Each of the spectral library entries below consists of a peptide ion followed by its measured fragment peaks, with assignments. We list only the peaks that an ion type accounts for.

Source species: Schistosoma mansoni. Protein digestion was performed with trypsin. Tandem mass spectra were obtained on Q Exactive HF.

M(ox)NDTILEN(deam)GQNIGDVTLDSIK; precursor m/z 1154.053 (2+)
- m/z 262.085, Int. 20 (b2)
- m/z 347.229, Int. 24 (y3)
- m/z 377.112, Int. 52 (b3)
- m/z 460.149, Int. 79 (b4-H2O)
- m/z 462.256, Int. 16 (y4)
- m/z 478.161, Int. 51 (b4)
- m/z 573.231, Int. 27 (b5-H2O)
- m/z 575.342, Int. 16 (y5)
- m/z 676.390, Int. 24 (y6)
- m/z 775.456, Int. 56 (y7)
- m/z 947.503, Int. 95 (y9)
- m/z 1060.591, Int. 29 (y10)
- m/z 1174.636, Int. 54 (y11)
- m/z 1359.716, Int. 43 (y13)
- m/z 1474.743, Int. 100 (y14)
- m/z 1603.793, Int. 26 (y15)
- m/z 1716.851, Int. 51 (y16)
Confidence in the match: secure